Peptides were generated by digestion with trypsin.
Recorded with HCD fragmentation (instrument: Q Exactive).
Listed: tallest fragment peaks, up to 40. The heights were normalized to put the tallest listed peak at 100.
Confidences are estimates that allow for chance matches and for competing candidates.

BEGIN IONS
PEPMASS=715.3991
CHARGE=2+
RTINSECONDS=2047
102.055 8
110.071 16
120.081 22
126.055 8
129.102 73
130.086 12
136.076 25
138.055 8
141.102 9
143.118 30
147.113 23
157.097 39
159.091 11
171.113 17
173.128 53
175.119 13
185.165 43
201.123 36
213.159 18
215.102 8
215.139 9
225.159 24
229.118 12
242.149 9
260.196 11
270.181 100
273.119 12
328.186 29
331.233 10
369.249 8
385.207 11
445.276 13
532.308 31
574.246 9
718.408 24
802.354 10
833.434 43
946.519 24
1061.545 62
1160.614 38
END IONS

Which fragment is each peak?
y1 +K 147.113, y2 +L 260.196, y3 +A 331.233, y4 +N 445.276, y5 +S 532.308, y7 +SV 718.408, y8 +D 833.434, y9 +I 946.519, y10 +D 1061.545, y11 +V 1160.614, b2 +GV 157.097, b3 +I 270.181, b4 +V 369.249, y1-NH3 130.086, a2 129.102, int VI-CO 185.165, int DI-CO 201.123, int VI 213.159, int VD 215.102, int DI 229.118, int SNA 273.119, int IVD 328.186

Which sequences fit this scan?
  GVIVDIDSVSNALK: 99%

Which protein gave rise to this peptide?
Cell division protein FtsA (ftsA, A3DCK3, Acetivibrio thermocellus), residues 44 to 57.

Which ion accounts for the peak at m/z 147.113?
mz=147.113; ion=y1; description=the last residue (K), charge 1+